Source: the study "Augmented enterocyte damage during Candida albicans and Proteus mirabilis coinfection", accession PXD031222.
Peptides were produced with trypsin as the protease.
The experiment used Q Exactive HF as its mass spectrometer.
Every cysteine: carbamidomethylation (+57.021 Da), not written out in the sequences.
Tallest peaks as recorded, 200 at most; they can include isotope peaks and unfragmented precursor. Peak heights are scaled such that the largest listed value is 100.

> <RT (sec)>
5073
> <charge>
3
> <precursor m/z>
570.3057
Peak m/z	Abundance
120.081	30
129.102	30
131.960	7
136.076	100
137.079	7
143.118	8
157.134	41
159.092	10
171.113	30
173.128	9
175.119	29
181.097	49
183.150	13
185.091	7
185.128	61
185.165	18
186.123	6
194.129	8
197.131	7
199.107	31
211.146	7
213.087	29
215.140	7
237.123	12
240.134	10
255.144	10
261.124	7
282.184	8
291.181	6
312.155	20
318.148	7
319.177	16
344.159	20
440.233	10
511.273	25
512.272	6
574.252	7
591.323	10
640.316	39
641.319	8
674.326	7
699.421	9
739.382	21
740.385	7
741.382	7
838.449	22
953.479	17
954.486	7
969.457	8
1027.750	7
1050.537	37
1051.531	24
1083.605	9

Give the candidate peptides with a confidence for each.
LALPTYPDVVEAHQR
Confidence: 0.99
Alternative assignments: none

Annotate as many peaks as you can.
136.076 Y immonium
185.128 b2
181.097 int. PT-H2O
157.134 a2
640.316 y5
1050.537 y9
199.107 int. PT
171.113 int. PT-CO
213.087 int. PD
175.119 y1
511.273 y4
1051.531 y9 isotope
838.449 y7
739.382 y6
312.155 int. PDV
953.479 y8
183.150 int. LP-CO
440.233 y3
282.184 int. ALP
641.319 y5 isotope
954.486 y8 isotope
137.079 Y immonium isotope
211.146 int. LP
740.385 y6 isotope
741.382 y6 2nd isotope
574.252 int. PTYPD
261.124 int. YP
185.091 int. PD-CO
512.272 y4 isotope